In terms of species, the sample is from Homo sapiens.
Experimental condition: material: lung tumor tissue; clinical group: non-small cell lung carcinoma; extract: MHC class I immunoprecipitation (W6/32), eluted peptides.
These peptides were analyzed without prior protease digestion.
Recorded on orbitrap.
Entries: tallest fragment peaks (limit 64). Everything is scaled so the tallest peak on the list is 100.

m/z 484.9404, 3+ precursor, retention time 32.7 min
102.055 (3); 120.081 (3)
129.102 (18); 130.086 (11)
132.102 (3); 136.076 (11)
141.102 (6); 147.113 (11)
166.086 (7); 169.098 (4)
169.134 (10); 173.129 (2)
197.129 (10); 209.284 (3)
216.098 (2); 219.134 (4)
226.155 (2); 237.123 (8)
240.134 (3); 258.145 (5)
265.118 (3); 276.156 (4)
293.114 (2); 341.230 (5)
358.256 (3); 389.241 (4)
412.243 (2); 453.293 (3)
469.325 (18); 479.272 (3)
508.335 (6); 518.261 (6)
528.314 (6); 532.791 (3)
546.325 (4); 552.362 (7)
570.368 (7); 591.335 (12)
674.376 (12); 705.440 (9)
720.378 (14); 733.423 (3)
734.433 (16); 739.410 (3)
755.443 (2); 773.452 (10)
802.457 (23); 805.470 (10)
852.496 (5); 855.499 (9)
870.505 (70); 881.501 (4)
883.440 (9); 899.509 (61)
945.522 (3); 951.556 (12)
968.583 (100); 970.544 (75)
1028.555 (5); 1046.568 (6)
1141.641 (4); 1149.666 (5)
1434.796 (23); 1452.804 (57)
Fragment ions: 147.113 = y1, 276.156 = y2, 389.241 = y3, 591.335 = y5, 720.378 = y6, 883.440 = y7, 341.230 = b3, 469.325 = b4, 570.368 = b5, 532.791 = b9++, 129.102 = y1-H2O, 130.086 = y1-NH3, 258.145 = y2-H2O, 552.362 = b5-H2O, 945.522 = b8-H2O, 1046.568 = b9-H2O, 1452.804 = prec, 102.055 = E immonium, 136.076 = Y immonium
ID: RLAKTYETTLEK [0.99]
PTMs: none; Theoretical neutral mass: 1451.7984 Da; Error: +0.7 ppm; Explained intensity: 27%; Backbone bonds with an ion: 8 of 11